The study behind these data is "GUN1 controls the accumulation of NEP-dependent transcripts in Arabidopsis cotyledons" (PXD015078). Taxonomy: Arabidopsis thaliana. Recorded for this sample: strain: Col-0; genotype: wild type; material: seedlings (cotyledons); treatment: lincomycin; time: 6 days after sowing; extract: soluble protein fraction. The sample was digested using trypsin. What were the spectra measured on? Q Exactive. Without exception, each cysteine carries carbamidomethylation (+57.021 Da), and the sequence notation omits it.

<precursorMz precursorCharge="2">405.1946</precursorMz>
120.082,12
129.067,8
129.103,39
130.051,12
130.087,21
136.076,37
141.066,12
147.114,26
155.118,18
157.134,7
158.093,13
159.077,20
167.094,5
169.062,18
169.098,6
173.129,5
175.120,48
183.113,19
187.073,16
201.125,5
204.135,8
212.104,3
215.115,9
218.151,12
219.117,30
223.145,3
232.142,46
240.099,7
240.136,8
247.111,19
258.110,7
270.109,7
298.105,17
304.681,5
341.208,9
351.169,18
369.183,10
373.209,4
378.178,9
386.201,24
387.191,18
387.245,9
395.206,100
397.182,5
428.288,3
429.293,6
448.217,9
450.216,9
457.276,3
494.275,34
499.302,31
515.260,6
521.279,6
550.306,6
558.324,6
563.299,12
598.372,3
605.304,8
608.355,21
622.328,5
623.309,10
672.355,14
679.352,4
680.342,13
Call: EGEVYGR (confidence 0.99)
Molecular formula: C34H52N10O13 | Precursor mass error: +3.8 ppm | Explained intensity: 41% | Cleavages seen: 6 of 6 | Neutral mass: 808.375 Da
Annotated peaks: [(136.08, "imm Y"), (158.09, "y1-NH3"), (159.08, "a2"), (169.06, "b2-H2O"), (175.12, "y1"), (187.07, "b2"), (215.12, "y2-NH3"), (232.14, "y2"), (298.11, "b3-H2O"), (378.18, "y3-NH3"), (395.21, "y3"), (494.28, "y4"), (605.30, "y5-H2O"), (680.34, "y6")]